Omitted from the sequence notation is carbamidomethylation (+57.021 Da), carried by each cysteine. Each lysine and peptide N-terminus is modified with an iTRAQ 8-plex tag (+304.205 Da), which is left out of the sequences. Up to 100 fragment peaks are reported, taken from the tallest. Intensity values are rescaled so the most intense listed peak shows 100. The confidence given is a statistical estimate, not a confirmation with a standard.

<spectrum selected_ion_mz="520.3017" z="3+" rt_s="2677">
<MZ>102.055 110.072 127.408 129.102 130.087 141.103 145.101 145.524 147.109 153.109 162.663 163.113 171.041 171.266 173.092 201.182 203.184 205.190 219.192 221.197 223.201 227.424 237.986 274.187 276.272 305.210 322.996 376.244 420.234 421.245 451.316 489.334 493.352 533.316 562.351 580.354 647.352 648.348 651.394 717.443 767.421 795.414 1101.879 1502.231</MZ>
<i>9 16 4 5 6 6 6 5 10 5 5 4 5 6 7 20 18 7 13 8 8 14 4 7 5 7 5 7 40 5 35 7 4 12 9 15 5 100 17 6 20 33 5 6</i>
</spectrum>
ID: DIDFLAEK, 99%
Mods: only the fixed ones
Calculated monoisotopic mass: 1557.8864 Da
Precursor mass error: -2.0 ppm
Intensity explained: 55%
Bonds covered: 7 of 7
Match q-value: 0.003
Observed mass: 1557.883 Da
Order not shown by the fragments: none
Ion assignments:
- 451.316: y1+
- 580.354: y2+
- 651.394: y3+
- 420.234: b1+
- 533.316: b2+
- 648.348: b3+
- 795.414: b4+
- 562.351: y2-H2O+
- 767.421: a4+
- 102.055: imm. E
- 305.210: tag ion

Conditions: organism=Capra hircus. Sample conditions: strain: Anhui white goat; material: ovary; itraq mix: prepubertal and pubertal ovaries. enzyme=trypsin. Instrument | Q Exactive HF.